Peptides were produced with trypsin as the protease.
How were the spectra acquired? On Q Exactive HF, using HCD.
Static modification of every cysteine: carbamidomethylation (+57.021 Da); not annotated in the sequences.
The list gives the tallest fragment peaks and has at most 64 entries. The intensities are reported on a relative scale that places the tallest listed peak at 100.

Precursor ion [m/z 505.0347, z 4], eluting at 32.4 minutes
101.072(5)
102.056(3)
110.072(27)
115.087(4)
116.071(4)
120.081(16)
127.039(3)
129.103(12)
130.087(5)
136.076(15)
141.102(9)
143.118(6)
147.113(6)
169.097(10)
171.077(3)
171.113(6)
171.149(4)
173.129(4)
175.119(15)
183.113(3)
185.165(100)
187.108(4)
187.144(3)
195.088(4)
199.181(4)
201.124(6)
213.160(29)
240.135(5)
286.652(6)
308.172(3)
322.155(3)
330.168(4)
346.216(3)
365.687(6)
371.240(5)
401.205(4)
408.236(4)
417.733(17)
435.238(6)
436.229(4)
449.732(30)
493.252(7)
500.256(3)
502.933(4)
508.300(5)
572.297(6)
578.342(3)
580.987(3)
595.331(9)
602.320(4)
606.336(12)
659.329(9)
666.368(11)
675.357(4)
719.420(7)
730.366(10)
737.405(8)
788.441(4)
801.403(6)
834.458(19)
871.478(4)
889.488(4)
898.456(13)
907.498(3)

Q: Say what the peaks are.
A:
  101.072 Imm-Q
  110.072 Imm-H
  141.102 int(PA-CO)
  143.118 int(IG-CO)
  169.097 int(PA)
  171.113 int(IG)
  173.129 int(LS-CO)
  175.119 y1
  183.113 int(LS-H2O)
  185.165 a2
  195.088 int(HG)
  201.124 int(LS)
  213.160 b2
  240.135 int(PAA)
  286.652 y4 2+
  308.172 int(HGL)
  322.155 y2
  330.168 y5 2+
  365.687 y6 2+
  371.240 y3-CH4SO
  401.205 y7 2+
  417.733 y8-CH4SO 2+
  435.238 y3
  436.229 int(IGQH)
  449.732 y8 2+
  500.256 y9 2+
  502.933 y14 3+
  508.300 y4-CH4SO
  572.297 y4
  595.331 y5-CH4SO
  602.320 y17 3+
  659.329 y5
  666.368 y6-CH4SO
  730.366 y6
  737.405 y7-CH4SO
  801.403 y7
  834.458 y8-CH4SO
  898.456 y8

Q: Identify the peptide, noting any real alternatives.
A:
#1 LVIGQHGLLSTPAASHIM(ox)R: 0.99

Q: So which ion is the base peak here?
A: m/z 185.165 is due to a2, that is, the first 2 residues (LV), charge 1+, minus CO.